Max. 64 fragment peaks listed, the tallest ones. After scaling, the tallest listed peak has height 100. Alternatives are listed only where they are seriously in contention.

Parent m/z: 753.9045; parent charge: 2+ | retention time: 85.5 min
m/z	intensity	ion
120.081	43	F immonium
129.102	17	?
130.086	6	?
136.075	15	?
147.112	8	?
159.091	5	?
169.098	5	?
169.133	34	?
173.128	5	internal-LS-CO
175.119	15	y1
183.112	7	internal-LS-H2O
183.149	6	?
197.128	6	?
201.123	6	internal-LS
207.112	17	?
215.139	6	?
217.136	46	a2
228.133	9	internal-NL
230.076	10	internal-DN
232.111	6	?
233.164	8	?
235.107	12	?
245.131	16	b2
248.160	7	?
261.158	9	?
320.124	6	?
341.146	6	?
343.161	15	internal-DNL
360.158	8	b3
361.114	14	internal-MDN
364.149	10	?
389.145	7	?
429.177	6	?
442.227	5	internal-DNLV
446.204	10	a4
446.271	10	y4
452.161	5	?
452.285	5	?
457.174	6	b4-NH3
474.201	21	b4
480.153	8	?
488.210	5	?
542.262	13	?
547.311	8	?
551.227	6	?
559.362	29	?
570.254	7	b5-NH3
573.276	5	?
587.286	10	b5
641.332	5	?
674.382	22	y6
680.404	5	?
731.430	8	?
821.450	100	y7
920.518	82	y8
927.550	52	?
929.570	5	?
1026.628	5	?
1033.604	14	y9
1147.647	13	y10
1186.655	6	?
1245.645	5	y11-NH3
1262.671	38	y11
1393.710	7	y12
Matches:
1. IMDNLVFDLSLAR (firm)
PTMs: none
Molecular formula: C67H111N17O20S
Theoretical neutral mass: 1505.7912 Da
Precursor mass error: +2.2 ppm
Share of listed intensity explained: 59%
Cleavages seen: 9 of 12
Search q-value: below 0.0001
Protein: histidine--tRNA ligase (100121501, A0A7M7Q843)
Protein's organism: Nasonia vitripennis
Residues the ladder does not order: D8-L9, S10-A12

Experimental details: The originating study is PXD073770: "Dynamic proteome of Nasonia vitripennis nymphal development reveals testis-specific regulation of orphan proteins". This one is from Nasonia vitripennis. Enzyme used for proteolysis: trypsin. Instrument: Q Exactive HF.